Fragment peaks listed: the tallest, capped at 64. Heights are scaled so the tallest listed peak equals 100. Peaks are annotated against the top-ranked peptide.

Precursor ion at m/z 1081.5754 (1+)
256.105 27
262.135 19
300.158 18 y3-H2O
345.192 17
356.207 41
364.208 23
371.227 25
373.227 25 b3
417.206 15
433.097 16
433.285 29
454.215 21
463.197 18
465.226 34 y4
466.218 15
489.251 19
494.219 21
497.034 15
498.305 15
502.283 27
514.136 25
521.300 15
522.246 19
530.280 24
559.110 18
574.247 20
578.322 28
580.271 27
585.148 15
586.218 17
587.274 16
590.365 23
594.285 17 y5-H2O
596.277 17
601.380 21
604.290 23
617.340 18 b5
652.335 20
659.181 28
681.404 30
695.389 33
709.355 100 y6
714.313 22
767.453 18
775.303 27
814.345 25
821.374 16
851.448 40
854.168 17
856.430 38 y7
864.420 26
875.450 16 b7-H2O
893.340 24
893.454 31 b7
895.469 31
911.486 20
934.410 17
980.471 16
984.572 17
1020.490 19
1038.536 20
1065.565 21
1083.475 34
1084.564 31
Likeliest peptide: KPFPFFEGL
Estimated probability: 0.98
Other candidates: none close
PTMs: none | Molecular formula: C56H76N10O12 | Theoretical neutral mass: 1080.5644 Da | Intensity explained: 20% | Bonds covered: 4 of 8 | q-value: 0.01 | Protein: Sp110 nuclear body protein (SP110, Q9HB58) | Observed mass: 1080.568 Da | Order not shown by the fragments: K1-P2, P4-F5, F6-E7, G8-L9

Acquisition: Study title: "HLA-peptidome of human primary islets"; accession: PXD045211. The sample derives from Homo sapiens. The study asks how interferon-alpha changes the HLA class I peptide repertoire presented by pancreatic beta cells, relevant to type 1 diabetes. This dataset holds the validation arm: HLA-I-bound peptides eluted from untreated primary human islet preparations from two non-diabetic donors, each injected twice. The sample: material: pancreatic islets; clinical group: non-diabetic donor; treatment: none (untreated); extract: HLA class I-bound peptides (W6/32 immunoprecipitation). The peptides under study were measured in the absence of a protease digestion step. Instrument = timsTOF SCP.